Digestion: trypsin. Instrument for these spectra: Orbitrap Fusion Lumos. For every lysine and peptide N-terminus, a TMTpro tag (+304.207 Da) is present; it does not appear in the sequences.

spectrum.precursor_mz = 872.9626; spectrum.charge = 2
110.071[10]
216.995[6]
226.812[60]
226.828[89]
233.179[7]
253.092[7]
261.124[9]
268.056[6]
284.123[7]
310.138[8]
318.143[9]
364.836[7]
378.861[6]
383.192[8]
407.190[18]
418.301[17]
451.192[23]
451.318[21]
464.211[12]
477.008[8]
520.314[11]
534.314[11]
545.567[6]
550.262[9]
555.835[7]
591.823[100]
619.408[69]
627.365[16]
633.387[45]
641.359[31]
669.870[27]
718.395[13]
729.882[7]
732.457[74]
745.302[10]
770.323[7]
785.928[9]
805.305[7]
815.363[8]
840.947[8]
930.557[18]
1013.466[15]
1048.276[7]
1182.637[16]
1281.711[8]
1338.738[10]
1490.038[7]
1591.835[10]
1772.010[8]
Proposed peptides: {"ISQVPTHDVGPYQ": "near certain, 99%"}
Calculated monoisotopic mass: 1743.9116 Da
Precursor error: -0.6 ppm
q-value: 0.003
Observed mass: 1743.911 Da
Peptide ends: one end was not made by the enzyme
Fragment assignments: 591.823 = b8++, 732.457 = b4, 633.387 = b3, 641.359 = b9++, 669.870 = b10++, 451.192 = PTHD internal, 407.190 = y3, 930.557 = b6, 418.301 = b1, 1182.637 = b8, 1013.466 = y9, 718.395 = b11++, 464.211 = y4, 534.314 = b7++, 110.071 = imm H, 1338.738 = b10, 550.262 = PTHDV internal, 261.124 = PY internal, 318.143 = GPY internal, 310.138 = y2, 815.363 = y7, 1281.711 = b9, 253.092 = HD internal